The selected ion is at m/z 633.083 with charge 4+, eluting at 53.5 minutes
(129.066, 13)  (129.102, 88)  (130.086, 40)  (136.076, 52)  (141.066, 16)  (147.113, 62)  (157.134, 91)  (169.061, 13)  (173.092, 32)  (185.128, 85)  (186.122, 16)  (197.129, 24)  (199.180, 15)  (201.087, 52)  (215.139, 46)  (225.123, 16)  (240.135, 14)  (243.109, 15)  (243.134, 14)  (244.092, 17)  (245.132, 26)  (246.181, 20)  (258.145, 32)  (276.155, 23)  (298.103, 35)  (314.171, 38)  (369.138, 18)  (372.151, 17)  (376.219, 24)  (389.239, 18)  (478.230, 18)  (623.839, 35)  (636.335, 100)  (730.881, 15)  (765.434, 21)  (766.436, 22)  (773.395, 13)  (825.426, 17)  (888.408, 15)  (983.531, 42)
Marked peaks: y1 +K (147.11) | y3 +TQ (376.22) | y5 +PY (636.34) | y6 +H (773.40) | y8 +PL (983.53) | y12^2 (730.88) | b2 +IA (185.13) | b3 +E (314.17) | y1-H2O (129.10) | y1-NH3 (130.09) | y2-NH3 (258.15) | a2 (157.13) | AE-CO internal (173.09) | GK internal (186.12) | AE internal (201.09) | EL-CO internal (215.14) | EL-H2O internal (225.12) | EL internal (243.13) | NE internal (244.09) | NEQ internal (372.15) | YGKE internal (478.23) | imm(Y) (136.08)
Call: IAELGTNEQIYGKEPLHPYTQK
Confidence: strong, 90%
Modified residues: none
Matched intensity: 72%
Taxon: Treponema denticola

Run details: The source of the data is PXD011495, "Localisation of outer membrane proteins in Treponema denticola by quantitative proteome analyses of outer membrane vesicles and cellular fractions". The sample was obtained from Treponema denticola ATCC 35405. Proteolysis: trypsin. The data come from Q Exactive.